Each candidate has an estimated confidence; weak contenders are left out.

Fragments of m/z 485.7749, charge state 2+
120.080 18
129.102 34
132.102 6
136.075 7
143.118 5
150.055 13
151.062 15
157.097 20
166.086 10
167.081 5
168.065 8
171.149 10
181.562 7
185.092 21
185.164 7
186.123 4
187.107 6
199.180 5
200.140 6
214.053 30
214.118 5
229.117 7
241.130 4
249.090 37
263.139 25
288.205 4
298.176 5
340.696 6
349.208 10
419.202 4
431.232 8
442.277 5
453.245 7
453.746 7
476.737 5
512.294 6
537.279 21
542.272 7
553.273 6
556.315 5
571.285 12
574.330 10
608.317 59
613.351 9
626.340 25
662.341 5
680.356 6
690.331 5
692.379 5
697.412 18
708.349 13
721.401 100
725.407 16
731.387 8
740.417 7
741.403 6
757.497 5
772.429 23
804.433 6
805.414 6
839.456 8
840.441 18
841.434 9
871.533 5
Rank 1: LGRNANVNL
Confidence in the match: 98%
Molecular formula: C40H71N15O13
Precursor error: -0.3 ppm
Explained intensity: 21%
Bonds covered: 4 of 8
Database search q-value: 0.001
Protein: Ankyrin-3 (ANK3, Q12955)
Position in protein: 684-692
Taxon: Homo sapiens
Precursor neutral mass: 969.535 Da
Ions assigned:
120.080 18 ?
129.102 34 ?
132.102 6 y1
136.075 7 ?
143.118 5 a2
150.055 13 ?
151.062 15 ?
157.097 20 ?
166.086 10 ?
167.081 5 ?
168.065 8 ?
171.149 10 ?
181.562 7 ?
185.092 21 ?
185.164 7 ?
186.123 4 ?
187.107 6 ?
199.180 5 ?
200.140 6 ?
214.053 30 ?
214.118 5 ?
229.117 7 y2-NH3
241.130 4 ?
249.090 37 ?
263.139 25 ?
288.205 4 ?
298.176 5 ?
340.696 6 ?
349.208 10 ?
419.202 4 ?
431.232 8 ?
442.277 5 ?
453.245 7 ?
453.746 7 ?
476.737 5 ?
512.294 6 b5
537.279 21 ?
542.272 7 ?
553.273 6 ?
556.315 5 ?
571.285 12 ?
574.330 10 ?
608.317 59 b6-H2O
613.351 9 ?
626.340 25 b6
662.341 5 ?
680.356 6 ?
690.331 5 ?
692.379 5 ?
697.412 18 a7
708.349 13 ?
721.401 100 ?
725.407 16 b7
731.387 8 ?
740.417 7 ?
741.403 6 ?
757.497 5 ?
772.429 23 ?
804.433 6 ?
805.414 6 ?
839.456 8 b8
840.441 18 y8-NH3
841.434 9 ?
871.533 5 ?

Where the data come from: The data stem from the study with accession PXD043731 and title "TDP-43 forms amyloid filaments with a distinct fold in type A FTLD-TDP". In terms of species, the sample is from Homo sapiens. Cleavage enzyme: chymotrypsin. Instrument used: Orbitrap Eclipse. Fragmentation used: HCD.